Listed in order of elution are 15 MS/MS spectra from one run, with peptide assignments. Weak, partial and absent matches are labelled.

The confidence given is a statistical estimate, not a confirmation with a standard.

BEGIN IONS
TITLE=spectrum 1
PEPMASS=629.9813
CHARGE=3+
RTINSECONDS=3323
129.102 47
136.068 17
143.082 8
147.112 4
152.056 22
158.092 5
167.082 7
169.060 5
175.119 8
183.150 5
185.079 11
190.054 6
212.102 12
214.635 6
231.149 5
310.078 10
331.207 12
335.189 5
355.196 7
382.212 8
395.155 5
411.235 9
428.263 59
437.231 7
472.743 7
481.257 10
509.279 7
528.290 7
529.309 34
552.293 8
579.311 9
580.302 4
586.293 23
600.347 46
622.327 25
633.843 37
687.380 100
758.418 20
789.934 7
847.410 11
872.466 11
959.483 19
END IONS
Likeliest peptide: KKGSEIQSSSALY[Phospho]PVGR with an M+1 precursor
Estimated confidence: doubtful, 25%
Also possible: KKGSEIQSSS[Phospho]ALYPVGR with an M+1 precursor [doubtful, 10%]; KKGSEIQS[Phospho]SSALYPVGR with an M+1 precursor [doubtful, 10%]; KKGSEIQSS[Phospho]SALYPVGR with an M+1 precursor [doubtful, 10%]
Too few site-determining ions to place the modification firmly.
Precursor neutral mass: 1886.922 Da (M+1 peak)
Peaks accounted for for the first candidate: 428.263 [y4], 129.102 [b2++], 331.207 [y3], 411.235 [y4-NH3], 175.119 [y1], 552.293 [b11++], 214.635 [y4++], 158.092 [y1-NH3]

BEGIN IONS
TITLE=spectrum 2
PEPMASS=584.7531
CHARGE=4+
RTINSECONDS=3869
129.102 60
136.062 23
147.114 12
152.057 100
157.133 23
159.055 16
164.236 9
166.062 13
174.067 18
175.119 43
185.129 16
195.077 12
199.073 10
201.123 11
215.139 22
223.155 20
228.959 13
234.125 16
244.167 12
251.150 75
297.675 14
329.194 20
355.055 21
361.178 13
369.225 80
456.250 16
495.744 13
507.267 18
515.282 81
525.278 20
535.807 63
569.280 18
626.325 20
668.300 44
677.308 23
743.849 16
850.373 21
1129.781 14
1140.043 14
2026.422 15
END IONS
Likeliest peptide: LHDFLAHSSEESEETS[Phospho]SPPR with an M+1 precursor
Estimated confidence: tentative, 55%
Also possible: LHDFLAHSSEESEETSS[Phospho]PPR with an M+1 precursor [doubtful, 20%]
Too few site-determining ions to place the modification firmly.
Precursor neutral mass: 2334.983 Da (M+1 peak)
Peaks accounted for for the first candidate: 369.225 [y3], 251.150 [b2], 668.300 [b12-H2O++], 175.119 [y1], 677.308 [b12++], 525.278 [y5-H3PO4], 223.155 [a2], 626.325 [b5], 495.744 [b9-H2O++]

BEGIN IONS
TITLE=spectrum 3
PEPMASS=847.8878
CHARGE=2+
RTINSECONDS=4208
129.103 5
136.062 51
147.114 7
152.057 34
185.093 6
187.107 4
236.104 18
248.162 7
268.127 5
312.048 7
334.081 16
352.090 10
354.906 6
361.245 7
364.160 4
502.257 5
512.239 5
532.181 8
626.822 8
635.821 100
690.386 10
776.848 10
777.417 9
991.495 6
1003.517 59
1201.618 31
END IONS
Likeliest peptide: AAPSS[Phospho]PTPESPTMLTK
Estimated confidence: fairly confident, 90%
Also possible: AAPS[Phospho]SPTPESPTMLTK [doubtful, 5%]
Too few site-determining ions to place the modification firmly.
Molecular formula: C69H116N17O28PS | Cleavages seen: 8 of 15 | Precursor neutral mass: 1693.761 Da | Specificity: one end was not made by the enzyme
Peaks accounted for for the first candidate: 635.821 [y12-H3PO4++], 1003.517 [y9], 1201.618 [y11], 334.081 [int(PSS[Phospho]-H2O)], 776.848 [y14++], 352.090 [int(PSS[Phospho])], 690.386 [y6], 777.417 [y7], 248.162 [y2], 361.245 [y3], 147.114 [y1], 185.093 [int(PS)], 129.103 [y1-H2O], 502.257 [y9++], 512.239 [int(PTPES)]

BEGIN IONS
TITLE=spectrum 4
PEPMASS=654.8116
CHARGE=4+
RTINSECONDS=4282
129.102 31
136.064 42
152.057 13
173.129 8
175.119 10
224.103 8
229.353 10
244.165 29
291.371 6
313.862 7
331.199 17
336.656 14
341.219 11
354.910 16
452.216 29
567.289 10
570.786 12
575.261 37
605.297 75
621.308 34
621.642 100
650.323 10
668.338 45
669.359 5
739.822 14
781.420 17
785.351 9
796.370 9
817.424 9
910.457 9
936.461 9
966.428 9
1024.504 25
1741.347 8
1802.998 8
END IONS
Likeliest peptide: RPEPSTLENITDDKY[Phospho]ATVSSPSK with an M+1 precursor
Estimated confidence: tentative, 40%
Also possible: RPEPSTLENITDDKYATVSS[Phospho]PSK with an M+1 precursor [doubtful, 35%]; RPEPSTLENITDDKYATVS[Phospho]SPSK with an M+1 precursor [doubtful, 10%]; RPEPSTLENITDDKYAT[Phospho]VSSPSK with an M+1 precursor [doubtful, 5%]
Too few site-determining ions to place the modification firmly.
Precursor neutral mass: 2615.217 Da (M+1 peak)
Peaks accounted for for the first candidate: 668.338 [b6], 129.102 [y1-H2O], 1024.504 [b9], 331.199 [y3], 781.420 [b7], 739.822 [y13++], 650.323 [b6-H2O], 567.289 [b5], 796.370 [y14++], 910.457 [b8]

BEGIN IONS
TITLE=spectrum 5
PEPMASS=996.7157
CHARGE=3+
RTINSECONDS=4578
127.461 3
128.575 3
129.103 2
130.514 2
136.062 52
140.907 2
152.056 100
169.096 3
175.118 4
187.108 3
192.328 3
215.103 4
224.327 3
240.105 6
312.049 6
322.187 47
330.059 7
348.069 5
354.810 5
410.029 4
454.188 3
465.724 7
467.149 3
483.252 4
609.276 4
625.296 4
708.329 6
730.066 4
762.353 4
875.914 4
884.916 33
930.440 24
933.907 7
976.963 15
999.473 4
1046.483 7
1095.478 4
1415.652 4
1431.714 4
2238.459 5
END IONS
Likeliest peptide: VDS[Phospho]S[Phospho]TNSSPSPQQSESLS[Phospho]PAHTSDFR
Estimated confidence: leaning, 65%
Also possible: VDS[Phospho]STNSS[Phospho]PSPQQS[Phospho]ESLSPAHTSDFR [doubtful, 5%]; VDSS[Phospho]TNSS[Phospho]PSPQQS[Phospho]ESLSPAHTSDFR [doubtful, 5%]
Too few site-determining ions to place the modification firmly.
Precursor neutral mass: 2987.125 Da
Peaks accounted for for the first candidate: 322.187 [y2], 884.916 [y16-H3PO4++], 930.440 [y8], 976.963 [y18-H3PO4++], 933.907 [y16++], 465.724 [y8++], 708.329 [y13-H3PO4++], 999.473 [y9-H3PO4], 625.296 [y5], 762.353 [y6], 215.103 [b2], 1415.652 [y13-H3PO4], 175.118 [y1], 187.108 [a2]

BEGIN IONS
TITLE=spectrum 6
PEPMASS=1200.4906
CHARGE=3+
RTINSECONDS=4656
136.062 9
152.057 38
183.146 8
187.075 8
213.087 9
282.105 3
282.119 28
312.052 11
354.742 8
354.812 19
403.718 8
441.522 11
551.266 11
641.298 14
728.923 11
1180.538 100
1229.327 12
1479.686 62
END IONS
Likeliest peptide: SNDSTEQNLSDGT[Phospho]PMPDSYPTTPSSTDAATSESK with an M+1 precursor
Estimated confidence: doubtful, 20%
Also possible: SNDSTEQNLSDGTPMPDSY[Phospho]PTTPSSTDAATSESK with an M+1 precursor [doubtful, 10%]; S[Phospho]NDSTEQNLSDGTPMPDSYPTTPSSTDAATSESK with an M+1 precursor [doubtful, 5%]; SNDSTEQNLS[Phospho]DGTPMPDSYPTTPSSTDAATSESK with an M+1 precursor [doubtful, 5%]
Too few site-determining ions to place the modification firmly.
Precursor neutral mass: 3598.450 Da (M+1 peak)
Peaks accounted for for the first candidate: 1180.538 [y12], 1479.686 [y15], 641.298 [y13++], 551.266 [y5], 213.087 [int(PD)]

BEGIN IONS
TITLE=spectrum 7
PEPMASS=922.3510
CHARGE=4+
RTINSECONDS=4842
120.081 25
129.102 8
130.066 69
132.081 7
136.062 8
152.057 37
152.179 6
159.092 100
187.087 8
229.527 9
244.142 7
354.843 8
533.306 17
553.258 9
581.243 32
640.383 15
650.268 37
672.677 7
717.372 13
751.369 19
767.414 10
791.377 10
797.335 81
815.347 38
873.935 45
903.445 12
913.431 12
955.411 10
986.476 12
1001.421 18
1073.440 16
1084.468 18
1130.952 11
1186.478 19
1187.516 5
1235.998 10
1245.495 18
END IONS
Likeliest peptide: RS[Phospho]TGVSFWTQDS[Phospho]DENEQEQQS[Phospho]DTEEGSNKK
Estimated confidence: doubtful, 10%
Also possible: RST[Phospho]GVSFWTQDS[Phospho]DENEQEQQS[Phospho]DTEEGSNKK [doubtful, 10%]; RS[Phospho]TGVSFWTQDSDENEQEQQS[Phospho]DT[Phospho]EEGSNKK [doubtful, 5%]; RST[Phospho]GVSFWTQDSDENEQEQQS[Phospho]DT[Phospho]EEGSNKK [doubtful, 5%]
Too few site-determining ions to place the modification firmly.
Precursor neutral mass: 3685.375 Da
Peaks accounted for for the first candidate: 159.092 [W immonium], 797.335 [b7-H2O], 815.347 [b7], 650.268 [b6-H2O], 581.243 [b5], 120.081 [F immonium], 1001.421 [b8], 1084.468 [b9-H2O], 533.306 [y5], 717.372 [b7-H3PO4], 903.445 [b8-H3PO4], 791.377 [y7], 129.102 [y1-H2O]

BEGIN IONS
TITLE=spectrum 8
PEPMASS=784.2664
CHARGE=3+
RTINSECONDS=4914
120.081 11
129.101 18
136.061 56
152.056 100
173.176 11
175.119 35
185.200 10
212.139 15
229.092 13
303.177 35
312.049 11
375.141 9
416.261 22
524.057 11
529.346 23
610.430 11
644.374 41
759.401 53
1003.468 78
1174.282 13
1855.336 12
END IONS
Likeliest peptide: KT[Phospho]S[Phospho]SDDES[Phospho]EEDEDDLLQR
Estimated confidence: doubtful, 25%
Also possible: KT[Phospho]S[Phospho]S[Phospho]DDESEEDEDDLLQR [doubtful, 25%]; KT[Phospho]SS[Phospho]DDES[Phospho]EEDEDDLLQR [doubtful, 20%]; KTS[Phospho]S[Phospho]DDES[Phospho]EEDEDDLLQR [doubtful, 15%]
Too few site-determining ions to place the modification firmly.
Precursor neutral mass: 2349.777 Da
Peaks accounted for for the first candidate: 1003.468 [y8], 759.401 [y6], 644.374 [y5], 303.177 [y2], 175.119 [y1], 529.346 [y4], 416.261 [y3], 212.139 [b2-H3PO4]

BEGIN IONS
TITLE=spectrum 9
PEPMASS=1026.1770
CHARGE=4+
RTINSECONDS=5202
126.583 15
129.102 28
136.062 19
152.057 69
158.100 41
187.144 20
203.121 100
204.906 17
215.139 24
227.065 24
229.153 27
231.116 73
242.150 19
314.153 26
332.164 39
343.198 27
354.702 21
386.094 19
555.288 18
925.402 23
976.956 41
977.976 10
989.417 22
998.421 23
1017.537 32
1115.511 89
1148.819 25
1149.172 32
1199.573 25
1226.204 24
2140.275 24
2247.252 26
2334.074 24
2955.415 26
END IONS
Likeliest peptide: no reliable match
Precursor neutral mass: 4100.679 Da

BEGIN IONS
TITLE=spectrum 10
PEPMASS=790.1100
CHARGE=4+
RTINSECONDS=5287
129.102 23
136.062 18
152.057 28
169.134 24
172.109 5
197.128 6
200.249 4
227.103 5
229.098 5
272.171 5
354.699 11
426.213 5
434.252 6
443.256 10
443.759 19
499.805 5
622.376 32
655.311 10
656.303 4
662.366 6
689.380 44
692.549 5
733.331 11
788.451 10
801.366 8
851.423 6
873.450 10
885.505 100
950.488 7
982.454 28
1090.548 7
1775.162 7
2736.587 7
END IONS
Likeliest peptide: VKEEHLDVAS[Phospho]PDKAS[Phospho]S[Phospho]PELPVSVENIK
Estimated confidence: leaning, 80%
Also possible: none close
Precursor neutral mass: 3156.411 Da
Peaks accounted for: 885.505 [y8], 689.380 [y6], 169.134 [int(PV-CO)], 129.102 [y1-H2O], 443.256 [y8++], 788.451 [y7], 1090.548 [b10-H3PO4], 950.488 [b8], 197.128 [int(PV)], 434.252 [y8-H2O++], 851.423 [b7], 426.213 [b7++], 499.805 [y9++], 227.103 [int(PE)]

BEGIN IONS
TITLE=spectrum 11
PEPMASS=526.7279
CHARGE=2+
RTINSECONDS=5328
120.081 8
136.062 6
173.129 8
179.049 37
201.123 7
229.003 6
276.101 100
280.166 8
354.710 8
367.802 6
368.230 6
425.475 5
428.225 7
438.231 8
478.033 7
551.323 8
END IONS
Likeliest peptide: SLAS[Phospho]PLQPC[Carbamidomethyl]
Estimated confidence: confident, 98%
Also possible: none close
Molecular formula: C41H70N11O17PS | Cleavages seen: 3 of 8 | Precursor neutral mass: 1051.441 Da | Specificity: one end was not made by the enzyme
Peaks accounted for: 276.101 [y2], 179.049 [y1], 551.323 [b6-H3PO4], 173.129 [a2], 438.231 [b5-H3PO4], 201.123 [b2]

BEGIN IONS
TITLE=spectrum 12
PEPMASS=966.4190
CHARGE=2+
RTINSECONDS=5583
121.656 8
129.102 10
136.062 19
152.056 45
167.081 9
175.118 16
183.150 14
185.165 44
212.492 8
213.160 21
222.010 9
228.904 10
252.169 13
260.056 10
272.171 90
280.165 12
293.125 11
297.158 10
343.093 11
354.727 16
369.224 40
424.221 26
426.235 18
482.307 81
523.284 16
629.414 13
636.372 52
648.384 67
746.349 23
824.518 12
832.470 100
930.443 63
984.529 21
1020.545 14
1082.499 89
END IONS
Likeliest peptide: IVSGS[Phospho]PIST[Phospho]PSPS[Phospho]PLPR
Estimated confidence: tentative, 45%
Also possible: IVSGS[Phospho]PIS[Phospho]TPSPS[Phospho]PLPR [doubtful, 25%]; IVS[Phospho]GSPIST[Phospho]PSPS[Phospho]PLPR [doubtful, 5%]
Too few site-determining ions to place the modification firmly.
Precursor neutral mass: 1930.823 Da
Peaks accounted for for the first candidate: 832.470 [y8-H3PO4], 272.171 [y2], 482.307 [y4], 648.384 [y6-H3PO4], 930.443 [y8], 636.372 [b7-H3PO4], 185.165 [a2], 213.160 [b2], 426.235 [b5-H3PO4], 175.118 [y1], 523.284 [b6-H3PO4]

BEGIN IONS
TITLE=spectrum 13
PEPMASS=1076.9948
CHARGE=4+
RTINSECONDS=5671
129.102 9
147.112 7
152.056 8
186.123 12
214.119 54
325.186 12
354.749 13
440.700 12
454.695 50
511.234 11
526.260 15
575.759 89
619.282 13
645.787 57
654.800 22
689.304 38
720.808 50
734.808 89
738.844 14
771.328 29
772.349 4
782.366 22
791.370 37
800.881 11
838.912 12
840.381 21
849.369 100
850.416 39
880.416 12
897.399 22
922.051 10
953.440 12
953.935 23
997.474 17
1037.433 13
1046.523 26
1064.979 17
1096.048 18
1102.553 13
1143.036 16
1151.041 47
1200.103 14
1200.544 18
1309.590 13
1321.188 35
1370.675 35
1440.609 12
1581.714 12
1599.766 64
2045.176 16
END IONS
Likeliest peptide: DREGPTDHLESAC[Carbamidomethyl]PLNLPLQNNHT[Phospho]AADMYLSPVRS[Phospho]PK with an M+1 precursor
Estimated confidence: doubtful, 35%
Also possible: DREGPTDHLESAC[Carbamidomethyl]PLNLPLQNNHTAADMY[Phospho]LSPVRS[Phospho]PK with an M+1 precursor [doubtful, 20%]; DREGPTDHLESAC[Carbamidomethyl]PLNLPLQNNHTAADMYLS[Phospho]PVRS[Phospho]PK with an M+1 precursor [doubtful, 10%]; DREGPTDHLESAC[Carbamidomethyl]PLNLPLQNNHT[Phospho]AADMYLS[Phospho]PVRSPK with an M+1 precursor [doubtful, 10%]
Too few site-determining ions to place the modification firmly.
Precursor neutral mass: 4303.950 Da (M+1 peak)
Peaks accounted for for the first candidate: 734.808 [b13++], 575.759 [b10++], 645.787 [b12-H2O++], 454.695 [b8++], 1151.041 [y20-H3PO4++], 850.416 [y7], 771.328 [b7], 953.935 [b17++ isotope], 654.800 [b12++], 619.282 [b11++], 953.440 [b17++], 325.186 [int(PLN)], 511.234 [b9++], 129.102 [y1-H2O], 147.112 [y1]

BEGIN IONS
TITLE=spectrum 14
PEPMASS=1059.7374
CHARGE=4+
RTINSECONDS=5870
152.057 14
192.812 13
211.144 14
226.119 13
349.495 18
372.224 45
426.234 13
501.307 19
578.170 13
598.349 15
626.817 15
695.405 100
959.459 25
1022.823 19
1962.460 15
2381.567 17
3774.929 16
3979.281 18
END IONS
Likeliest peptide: VT[Phospho]PLQSPIDKPSDSLSIGN[Deamidated]GDNSQQISNSDTPS[Phospho]PPPGLSK
Estimated confidence: doubtful, 30%
Also possible: VT[Phospho]PLQSPIDKPSDSLSIGNGDN[Deamidated]SQQISNSDTPS[Phospho]PPPGLSK [doubtful, 5%]; VT[Phospho]PLQSPIDKPSDSLSIGNGDNSQQISN[Deamidated]SDTPS[Phospho]PPPGLSK [doubtful, 5%]
Precursor neutral mass: 4234.920 Da
Peaks accounted for for the first candidate: 695.405 [y7], 959.459 [y9], 501.307 [y5], 598.349 [y6], 426.234 [int(PLQS)]

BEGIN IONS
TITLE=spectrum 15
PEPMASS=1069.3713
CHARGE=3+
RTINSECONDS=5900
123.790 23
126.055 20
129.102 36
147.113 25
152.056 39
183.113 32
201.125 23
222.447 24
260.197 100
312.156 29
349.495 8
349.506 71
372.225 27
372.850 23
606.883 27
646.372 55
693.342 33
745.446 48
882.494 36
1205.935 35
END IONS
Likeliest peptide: VTETEDDS[Phospho]DS[Phospho]DS[Phospho]DDDEDDVHVTIGDIK
Estimated confidence: doubtful, 15%
Also possible: VT[Phospho]ETEDDS[Phospho]DS[Phospho]DSDDDEDDVHVTIGDIK [doubtful, 5%]; VT[Phospho]ETEDDS[Phospho]DSDS[Phospho]DDDEDDVHVTIGDIK [doubtful, 5%]; VT[Phospho]ETEDDSDS[Phospho]DS[Phospho]DDDEDDVHVTIGDIK [doubtful, 5%]
Too few site-determining ions to place the modification firmly.
Precursor neutral mass: 3205.092 Da
Peaks accounted for for the first candidate: 260.197 [y2], 646.372 [y6], 745.446 [y7], 882.494 [y8], 129.102 [y1-H2O], 183.113 [b2-H2O], 312.156 [b3-H2O], 147.113 [y1], 201.125 [b2]

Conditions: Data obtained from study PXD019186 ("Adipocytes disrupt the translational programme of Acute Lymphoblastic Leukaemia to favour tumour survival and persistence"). Organism(s): Homo sapiens. The study asks how bone marrow adipocytes change the signalling of acute lymphoblastic leukaemia cells. Nalm-6 cells were co-cultured with 3T3-L1 adipocytes or pre-adipocytes for 24 or 72 h, then profiled by label-free phosphoproteomics. There were two biological replicates per condition, each injected twice. Experimental condition: strain: Nalm-6; material: leukaemia cells isolated from co-culture; health: acute lymphoblastic leukaemia; medium: RPMI 1640 with 10% FBS; extract: phosphopeptides (TiO2 enrichment). The sample was digested using trypsin. Spectra were acquired on Q Exactive.